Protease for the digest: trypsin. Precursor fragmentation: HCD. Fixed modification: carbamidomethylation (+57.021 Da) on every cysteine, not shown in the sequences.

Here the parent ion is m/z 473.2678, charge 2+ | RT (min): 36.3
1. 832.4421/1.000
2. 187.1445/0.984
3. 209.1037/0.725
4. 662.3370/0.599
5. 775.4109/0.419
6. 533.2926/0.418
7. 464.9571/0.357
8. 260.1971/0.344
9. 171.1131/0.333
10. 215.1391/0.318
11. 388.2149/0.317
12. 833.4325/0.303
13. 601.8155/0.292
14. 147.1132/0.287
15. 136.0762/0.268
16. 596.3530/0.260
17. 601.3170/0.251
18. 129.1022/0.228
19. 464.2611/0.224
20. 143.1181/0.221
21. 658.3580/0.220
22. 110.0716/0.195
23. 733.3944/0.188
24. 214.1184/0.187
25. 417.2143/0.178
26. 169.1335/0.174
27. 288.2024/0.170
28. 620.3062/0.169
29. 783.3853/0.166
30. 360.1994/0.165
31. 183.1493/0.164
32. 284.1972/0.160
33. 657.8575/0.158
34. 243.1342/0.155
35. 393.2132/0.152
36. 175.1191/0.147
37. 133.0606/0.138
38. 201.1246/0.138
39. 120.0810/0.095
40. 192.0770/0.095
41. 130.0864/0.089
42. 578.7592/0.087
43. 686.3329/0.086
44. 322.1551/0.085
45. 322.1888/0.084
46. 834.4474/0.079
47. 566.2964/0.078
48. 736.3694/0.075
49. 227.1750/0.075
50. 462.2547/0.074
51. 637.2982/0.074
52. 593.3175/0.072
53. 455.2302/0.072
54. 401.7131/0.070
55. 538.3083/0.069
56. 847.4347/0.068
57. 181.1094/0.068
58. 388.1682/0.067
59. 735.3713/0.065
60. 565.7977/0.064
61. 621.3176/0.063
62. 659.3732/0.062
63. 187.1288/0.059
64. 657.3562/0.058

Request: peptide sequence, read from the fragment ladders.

The precursor at m/z 473.2678, charge 2+, has a neutral mass of 944.521 Da.

Stepping through the y ions from the C-terminus, beginning from water plus a proton (19.018):
y1 147.1132: +128.0954 = K
y2 260.1971: +113.0839 = L/I
y4 462.2547: +202.0576 = possibly A + M, or D + S (order not shown)
y5 533.2926: +71.0379 = A
y6 662.3370: +129.0444 = possibly E
y8 832.4421: +170.1051 = possibly A + V, or G + L/I (order not shown)
Beyond the last y ion, up to the whole peptide (MH+): 113.09 = L/I

Beginning at a proton (1.007), read the b ions from the N-terminus:
b2 171.1131: +170.1058 = possibly A + V, or G + L/I (order not shown)
b3 284.1972: +113.0841 = L/I
b(n) 686.3329: +402.1357 = an open gap
Spacing between the final b ion and MH+ minus water: 241.18 = possibly K + L/I (order not shown)

The complement of y 832.4421 lies 57.02 from b 171.1131: G

Reading, N- to C-terminus: LGL[129.0444]A[202.0576]LK (unresolved stretches are given as masses). Mass does not tell L from I, so L stands for either.

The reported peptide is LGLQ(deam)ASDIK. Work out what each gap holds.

129.0444: Q(deam), 129.043 by calculation
202.0576: SD, 202.059 by calculation
Total: 944.518 Da calculated, 944.521 Da from the precursor.

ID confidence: very high, 99%
Peaks accounted for: {"129.1022": "y1-H2O", "130.0864": "y1-NH3", "143.1181": "a2", "147.1132": "y1", "171.1131": "b2", "260.1971": "y2", "284.1972": "b3", "388.2149": "y7++", "462.2547": "y4", "464.2611": "prec-H2O++", "533.2926": "y5", "662.3370": "y6", "686.3329": "b7", "832.4421": "y8"}